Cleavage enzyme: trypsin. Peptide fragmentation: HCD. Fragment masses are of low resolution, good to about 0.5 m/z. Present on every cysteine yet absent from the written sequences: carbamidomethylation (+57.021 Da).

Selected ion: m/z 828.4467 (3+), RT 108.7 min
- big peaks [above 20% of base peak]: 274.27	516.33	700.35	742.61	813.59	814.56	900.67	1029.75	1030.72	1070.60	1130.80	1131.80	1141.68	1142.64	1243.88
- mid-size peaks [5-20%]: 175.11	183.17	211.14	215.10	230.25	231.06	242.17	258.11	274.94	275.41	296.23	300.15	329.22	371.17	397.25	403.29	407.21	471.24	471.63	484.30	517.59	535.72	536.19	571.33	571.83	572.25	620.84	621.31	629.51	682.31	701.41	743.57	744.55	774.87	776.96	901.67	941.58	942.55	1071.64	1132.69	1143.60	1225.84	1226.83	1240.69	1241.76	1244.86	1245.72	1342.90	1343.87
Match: PLADSSELQEAVLTESALLLEVR (99%)
Theoretical neutral mass: 2482.3166 Da | Precursor error: +0.7 ppm | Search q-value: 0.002 | Stretches of unproven order: P1-L2, A3-D4, L8-Q9
Fragment ions:
y(1): 175.11
y(2): 274.27
y(3): 403.29
y(4): 516.33
y(5): 629.51
y(6): 742.61
y(7): 813.59
y(8): 900.67
y(9): 1029.75
y(10): 1130.80
y(11): 1243.88
y(12): 1342.90
b(2): 211.14
b(4): 397.25
b(5): 484.30
b(6): 571.33
b(7): 700.35
b(9): 941.58
b(10): 1070.60
b(11): 1141.68
b(12): 1240.69
b(12)(2+): 620.84
y(11)-H2O: 1225.84
b(7)-H2O: 682.31
a(2): 183.17
b(7) isotope: 701.41
y(6) isotope: 743.57
y(7) isotope: 814.56
y(8) isotope: 901.67
b(9) isotope: 942.55
b(10) isotope: 1071.64
y(10) isotope: 1131.80
b(11) isotope: 1142.64
b(12) isotope: 1241.76
y(11) isotope: 1244.86
y(12) isotope: 1343.87